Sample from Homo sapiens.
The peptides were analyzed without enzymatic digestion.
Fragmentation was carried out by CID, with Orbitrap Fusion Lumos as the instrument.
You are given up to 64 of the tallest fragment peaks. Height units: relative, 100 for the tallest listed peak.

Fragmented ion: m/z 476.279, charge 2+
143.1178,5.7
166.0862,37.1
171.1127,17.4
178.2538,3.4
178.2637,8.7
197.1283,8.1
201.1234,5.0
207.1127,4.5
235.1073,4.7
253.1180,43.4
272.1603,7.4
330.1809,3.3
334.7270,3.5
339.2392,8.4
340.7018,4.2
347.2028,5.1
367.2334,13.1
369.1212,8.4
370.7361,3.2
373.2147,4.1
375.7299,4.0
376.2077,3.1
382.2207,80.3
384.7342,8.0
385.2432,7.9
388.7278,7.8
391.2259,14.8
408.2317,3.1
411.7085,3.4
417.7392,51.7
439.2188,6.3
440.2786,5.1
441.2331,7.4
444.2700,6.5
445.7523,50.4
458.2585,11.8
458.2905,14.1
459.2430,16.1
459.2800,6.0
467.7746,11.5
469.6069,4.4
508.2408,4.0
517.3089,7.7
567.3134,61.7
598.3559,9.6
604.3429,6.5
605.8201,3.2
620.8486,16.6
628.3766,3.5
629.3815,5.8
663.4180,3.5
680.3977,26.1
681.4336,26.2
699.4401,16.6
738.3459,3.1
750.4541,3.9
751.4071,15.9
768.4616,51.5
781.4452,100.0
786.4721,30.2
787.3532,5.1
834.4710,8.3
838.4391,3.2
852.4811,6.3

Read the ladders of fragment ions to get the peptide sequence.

With m/z 476.279 and charge 2+, the precursor has a neutral mass of 950.543 Da.

y-ion ladder, read starting at the C-terminus, from H2O plus a proton (19.018):
y1 166.0862: +147.0684 = F
y2 253.1180: +87.0318 = S
y4 439.2188: +186.1008 = a gap consistent with S + V
y5 567.3134: +128.0946 = K
y6 680.3977: +113.0843 = L/I
y7 781.4452: +101.0475 = T
y8 852.4811: +71.0359 = A
Step from the final y ion to the whole peptide (MH+): 99.07 = V

b series read N-terminus first; origin at a proton (1.007):
b2 171.1127: +170.1054 = a gap consistent with A + V, or G + L/I
b3 272.1603: +101.0476 = T
b4 385.2432: +113.0829 = L/I
b 699.4401: +314.1969 = a stretch that the mass alone does not identify
b 786.4721: +87.0320 = S
Difference between MH+ less water and the last b ion: 147.07 = F

Together the steps give VATLK[186.1008 Da]SF, with each open stretch written as its mass. L stands for leucine or isoleucine, which have the same mass.

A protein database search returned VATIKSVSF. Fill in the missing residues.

- SV: calculated 186.100, observed 186.1008
Calculated mass 950.544 Da; observed 950.543 Da.

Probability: 99%
Peak labels:
- a2, 143.1178
- y1, 166.0862
- b2, 171.1127
- y2-H2O, 235.1073
- y2, 253.1180
- b3, 272.1603
- y6++, 340.7018
- b4-H2O, 367.2334
- y7-H2O++, 382.2207
- b8-H2O++, 384.7342
- b4, 385.2432
- y7++, 391.2259
- y8-H2O++, 417.7392
- y4, 439.2188
- y5, 567.3134
- y6, 680.3977
- b7-H2O, 681.4336
- b7, 699.4401
- b8-H2O, 768.4616
- y7, 781.4452
- b8, 786.4721
- y8-H2O, 834.4710
- y8, 852.4811
Likely co-fragmented peptide: ISFSGIATR/2 at m/z 476.27, with b2 201.1234, y3 347.2028, y5 517.3089, y6 604.3429, y7 751.4071, y8 838.4391